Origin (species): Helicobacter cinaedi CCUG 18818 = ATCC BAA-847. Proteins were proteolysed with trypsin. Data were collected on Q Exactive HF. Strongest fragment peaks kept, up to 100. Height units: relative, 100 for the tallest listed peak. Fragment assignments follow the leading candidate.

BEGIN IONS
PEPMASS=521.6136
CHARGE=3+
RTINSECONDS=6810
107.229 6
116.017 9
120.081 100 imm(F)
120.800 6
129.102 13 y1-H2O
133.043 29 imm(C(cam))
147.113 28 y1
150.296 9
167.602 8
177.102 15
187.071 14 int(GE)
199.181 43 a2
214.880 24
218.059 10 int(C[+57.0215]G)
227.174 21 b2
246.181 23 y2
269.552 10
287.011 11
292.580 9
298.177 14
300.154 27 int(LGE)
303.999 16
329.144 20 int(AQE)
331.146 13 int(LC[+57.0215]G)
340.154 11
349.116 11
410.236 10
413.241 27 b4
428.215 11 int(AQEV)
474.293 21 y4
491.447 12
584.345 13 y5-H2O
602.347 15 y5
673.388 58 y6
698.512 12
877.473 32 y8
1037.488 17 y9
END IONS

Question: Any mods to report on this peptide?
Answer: Yes, it is modified: carbamidomethylation on C6.

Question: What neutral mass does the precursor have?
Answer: 1561.819 Da = 3 × (m/z − 1.00728).

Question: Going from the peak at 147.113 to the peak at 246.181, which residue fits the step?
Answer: That is a gap of 99.068, so it matches valine (V) (residue mass 99.068).

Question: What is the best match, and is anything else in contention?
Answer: LLGELC[+57.0215]GFAQEVVK
Posterior probability: 99%

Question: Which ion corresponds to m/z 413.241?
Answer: Ion: b4. m/z: 413.241. Corresponds to the first 4 residues (LLGE), charge 1+.

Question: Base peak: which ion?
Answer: m/z 120.081 = imm(F); the immonium ion of phenylalanine.

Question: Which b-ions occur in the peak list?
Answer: b2 and b4.

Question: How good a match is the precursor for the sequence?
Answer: theoretical_mz=521.6131; error=+1.0 ppm.